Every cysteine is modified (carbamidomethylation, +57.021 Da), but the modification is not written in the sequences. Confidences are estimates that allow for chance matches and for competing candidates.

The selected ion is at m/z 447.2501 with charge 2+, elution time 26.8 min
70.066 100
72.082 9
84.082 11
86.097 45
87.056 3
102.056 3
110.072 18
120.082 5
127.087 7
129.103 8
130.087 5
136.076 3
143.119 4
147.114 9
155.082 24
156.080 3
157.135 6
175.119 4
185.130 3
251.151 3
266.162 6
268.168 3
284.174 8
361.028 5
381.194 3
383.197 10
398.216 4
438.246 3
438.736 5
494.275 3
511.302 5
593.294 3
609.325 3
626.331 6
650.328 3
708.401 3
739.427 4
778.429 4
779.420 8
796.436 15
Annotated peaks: 147.11 y1 +K | 284.17 y2 +H | 511.30 y5 +GLG | 626.33 y6 +D | 268.17 b3 +IPG | 383.20 b4 +D | 129.10 y1-H2O | 130.09 y1-NH3 | 266.16 y2-H2O | 494.28 y5-NH3 | 438.25 prec-H2O 2+ | 438.74 prec-NH3 2+ | 127.09 internal PG-CO | 155.08 internal PG | 70.07 Imm-P | 84.08 Imm-K-NH3 | 86.10 Imm-L/I | 110.07 Imm-H
Sequences that fit:
1) IPGDGLGHK (55%)
2) PIGDGLGHK (40%)
The order of two neighbouring residues is in doubt.
Precursor neutral mass: 892.486 Da

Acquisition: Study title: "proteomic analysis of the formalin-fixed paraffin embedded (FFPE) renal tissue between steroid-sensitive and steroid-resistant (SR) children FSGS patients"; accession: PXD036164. The sample material stems from Homo sapiens. The peptides result from digestion with trypsin. The peptide ions were fragmented by HCD; the mass spectrometer was Q Exactive HF.